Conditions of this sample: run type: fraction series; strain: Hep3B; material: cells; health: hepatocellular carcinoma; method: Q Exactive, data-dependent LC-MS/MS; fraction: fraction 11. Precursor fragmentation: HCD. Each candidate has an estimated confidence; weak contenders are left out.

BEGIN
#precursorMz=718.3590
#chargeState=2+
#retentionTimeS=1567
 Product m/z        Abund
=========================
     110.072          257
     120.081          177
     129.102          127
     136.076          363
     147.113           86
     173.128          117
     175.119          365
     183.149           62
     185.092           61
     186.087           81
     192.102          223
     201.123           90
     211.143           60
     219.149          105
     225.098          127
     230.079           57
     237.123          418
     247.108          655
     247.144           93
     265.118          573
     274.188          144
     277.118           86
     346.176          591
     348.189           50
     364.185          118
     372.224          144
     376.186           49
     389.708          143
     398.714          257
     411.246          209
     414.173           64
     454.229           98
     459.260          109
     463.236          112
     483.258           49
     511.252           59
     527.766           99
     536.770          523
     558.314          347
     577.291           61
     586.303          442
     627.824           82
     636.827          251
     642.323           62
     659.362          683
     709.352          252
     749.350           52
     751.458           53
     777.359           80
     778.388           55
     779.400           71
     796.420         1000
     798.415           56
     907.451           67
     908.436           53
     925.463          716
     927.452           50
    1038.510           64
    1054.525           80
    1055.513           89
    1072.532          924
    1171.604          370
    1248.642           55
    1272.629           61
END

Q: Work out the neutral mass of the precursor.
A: 1434.703 Da, obtained as 2 × (m/z − 1.00728).

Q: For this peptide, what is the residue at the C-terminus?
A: That is arginine (R).

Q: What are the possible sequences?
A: YTVFEHTFHVR - secure

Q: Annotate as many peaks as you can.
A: {"y6": 796.420, "y8": 1072.532, "y7": 925.463, "y5": 659.362, "b2-H2O": 247.108, "b3-H2O": 346.176, "b2": 265.118, "y8 2+": 536.770, "y9 2+": 586.303, "a2": 237.123, "y9": 1171.604, "y1": 175.119, "immonium Y": 136.076, "y4": 558.314, "immonium H": 110.072, "y6 2+": 398.714, "precursor-H2O 2+": 709.352, "y10 2+": 636.827, "y3": 411.246, "immonium F": 120.081, "y2": 274.188, "y6-H2O 2+": 389.708, "b3": 364.185, "int TV-CO": 173.128, "y7 2+": 463.236, "int VF-CO": 219.149, "y8-H2O 2+": 527.766, "y7-H2O 2+": 454.229, "int VF": 247.144, "int TV": 201.123, "y8-NH3": 1055.513, "int FE": 277.118, "y10-H2O 2+": 627.824, "y8-H2O": 1054.525, "b6": 777.359, "y6-NH3": 779.400, "y7-H2O": 907.451, "b4": 511.252, "y7-NH3": 908.436, "int TVF": 348.189, "int VFE": 376.186, "a4": 483.258}

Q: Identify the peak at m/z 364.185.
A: m/z 364.185 corresponds to b3, i.e. the first 3 residues (YTV), charge 1+.

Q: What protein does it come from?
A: Glycine--tRNA ligase (GARS1, P41250), residues 586 to 596.

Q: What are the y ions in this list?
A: y1, y2, y3, y4, y5, y6, y7, y8, y9 and y10.